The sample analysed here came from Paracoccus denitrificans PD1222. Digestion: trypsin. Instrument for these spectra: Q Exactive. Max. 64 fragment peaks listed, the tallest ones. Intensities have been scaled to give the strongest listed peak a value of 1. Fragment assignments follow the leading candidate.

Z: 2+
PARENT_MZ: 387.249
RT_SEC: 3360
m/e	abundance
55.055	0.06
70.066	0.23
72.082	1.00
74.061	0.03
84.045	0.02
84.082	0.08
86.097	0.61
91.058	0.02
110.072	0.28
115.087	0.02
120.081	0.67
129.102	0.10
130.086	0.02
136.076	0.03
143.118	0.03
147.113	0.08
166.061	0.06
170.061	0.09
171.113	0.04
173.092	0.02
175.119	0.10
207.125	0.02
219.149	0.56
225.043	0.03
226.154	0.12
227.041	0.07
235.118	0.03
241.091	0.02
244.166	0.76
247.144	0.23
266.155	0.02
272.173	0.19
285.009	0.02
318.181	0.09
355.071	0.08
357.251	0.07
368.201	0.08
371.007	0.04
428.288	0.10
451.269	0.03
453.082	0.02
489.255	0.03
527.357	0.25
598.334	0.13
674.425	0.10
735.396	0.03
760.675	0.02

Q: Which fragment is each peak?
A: 147.113 -> y1 +K, 244.166 -> y2 +P, 357.251 -> y3 +L, 428.288 -> y4 +A, 527.357 -> y5 +V, 674.425 -> y6 +F, 247.144 -> b2 +VF, 129.102 -> y1-H2O, 130.086 -> y1-NH3, 226.154 -> y2-H2O, 219.149 -> a2, 143.118 -> int(VA-CO), 171.113 -> int(VA), 318.181 -> int(FVA), 70.066 -> Imm-P, 72.082 -> Imm-V, 84.082 -> Imm-K-NH3, 86.097 -> Imm-L/I, 120.081 -> Imm-F

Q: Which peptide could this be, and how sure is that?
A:
1. VFVALPK - almost certain